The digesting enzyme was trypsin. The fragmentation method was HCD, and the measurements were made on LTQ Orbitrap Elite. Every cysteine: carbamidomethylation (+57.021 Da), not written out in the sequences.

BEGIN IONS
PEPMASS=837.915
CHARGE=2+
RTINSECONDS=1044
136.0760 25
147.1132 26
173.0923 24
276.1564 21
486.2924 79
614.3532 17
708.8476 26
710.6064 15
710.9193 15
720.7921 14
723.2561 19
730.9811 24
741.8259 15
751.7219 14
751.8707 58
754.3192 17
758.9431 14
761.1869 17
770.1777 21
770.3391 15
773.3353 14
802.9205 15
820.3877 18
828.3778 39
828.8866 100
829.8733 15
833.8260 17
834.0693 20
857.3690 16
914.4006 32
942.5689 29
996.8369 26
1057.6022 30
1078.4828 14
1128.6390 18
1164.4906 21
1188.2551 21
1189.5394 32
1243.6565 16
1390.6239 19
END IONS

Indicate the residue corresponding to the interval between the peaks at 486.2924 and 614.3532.
The gap amounts to 128.0608; the matching residue is glutamine (Q) at residue mass 128.0586.

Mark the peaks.
147.1132  y1
276.1564  y2
486.2924  y4
614.3532  y5
942.5689  y8
1057.6022  y9
1128.6390  y10
1243.6565  y11
751.8707  y14^2
173.0923  b2
1189.5394  b12

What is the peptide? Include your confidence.
ATSGDDADISKQPLEK
Match confidence: firm

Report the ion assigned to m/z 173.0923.
m/z 173.0923 corresponds to b2, i.e. the first 2 residues (AT), charge 1+.

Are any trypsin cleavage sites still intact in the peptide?
The chain stayed uncut after K11, which makes 1.

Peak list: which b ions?
b2 and b12.